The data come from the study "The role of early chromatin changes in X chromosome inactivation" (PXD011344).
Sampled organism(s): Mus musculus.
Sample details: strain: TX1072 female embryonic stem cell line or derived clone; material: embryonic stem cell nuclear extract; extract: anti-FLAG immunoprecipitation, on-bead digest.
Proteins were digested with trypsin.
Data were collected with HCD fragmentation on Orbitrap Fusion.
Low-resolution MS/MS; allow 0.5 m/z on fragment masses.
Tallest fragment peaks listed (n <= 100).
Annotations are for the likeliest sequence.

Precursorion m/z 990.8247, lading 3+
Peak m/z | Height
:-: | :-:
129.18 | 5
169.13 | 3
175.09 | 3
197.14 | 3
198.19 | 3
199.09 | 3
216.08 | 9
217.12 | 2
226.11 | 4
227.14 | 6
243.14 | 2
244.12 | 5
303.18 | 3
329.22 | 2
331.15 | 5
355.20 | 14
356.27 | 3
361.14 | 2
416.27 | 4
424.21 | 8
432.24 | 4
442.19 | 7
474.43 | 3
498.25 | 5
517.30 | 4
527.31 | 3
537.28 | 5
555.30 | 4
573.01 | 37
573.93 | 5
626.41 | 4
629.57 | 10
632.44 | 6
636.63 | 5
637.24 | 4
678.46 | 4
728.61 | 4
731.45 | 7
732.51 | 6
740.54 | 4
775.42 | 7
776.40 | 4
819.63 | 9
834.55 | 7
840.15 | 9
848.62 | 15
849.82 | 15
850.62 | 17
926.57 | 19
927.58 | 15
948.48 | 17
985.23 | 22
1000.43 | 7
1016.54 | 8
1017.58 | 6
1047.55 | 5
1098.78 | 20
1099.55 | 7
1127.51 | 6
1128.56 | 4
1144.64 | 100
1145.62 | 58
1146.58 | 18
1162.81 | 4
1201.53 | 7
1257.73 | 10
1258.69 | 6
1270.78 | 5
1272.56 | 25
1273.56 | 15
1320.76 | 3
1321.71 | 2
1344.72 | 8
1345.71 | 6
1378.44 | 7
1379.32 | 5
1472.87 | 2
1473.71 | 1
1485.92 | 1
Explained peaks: 416.27 = y3, 632.44 = y5, 731.45 = y6, 834.55 = y7, 948.48 = y8, 1047.55 = y9, 1144.64 = y10, 573.01 = y10^2, 1257.73 = y11, 629.57 = y11^2, 1344.72 = y12, 1472.87 = y13, 849.82 = y15^2, 1098.78 = y20^2, 1162.81 = y21^2, 1320.76 = y24^2, 216.08 = b2, 331.15 = b3, 432.24 = b4, 775.42 = b7, 1000.43 = b9, 1201.53 = b11, 1272.56 = b12, 129.18 = y1-H2O, 527.31 = y4-H2O, 199.09 = b2-NH3, 848.62 = b16-H2O^2, 776.40 = b7 13C, 1145.62 = y10 13C, 1258.69 = y11 13C, 1273.56 = b12 13C, 1345.71 = y12 13C, 1473.71 = y13 13C
Putative peptide: SQDTTNKPQSNAPEQSLPVNCVSELRK [confident, 99%]
Formula: C122H204N38O46S
Calculated mass: 2969.4513 Da
Matched intensity: 60%
Backbone bonds with an ion: 18 of 26
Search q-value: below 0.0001
Source protein: Actin filament-associated protein 1-like 1 (Afap1l1, Q8BZI0)
Neutral mass: 2969.452 Da
Order not fixed by the main ion series: S1-Q2, T5-N6, P8-Q9, S10-N11, P13-E14, S23-E24, L25-K27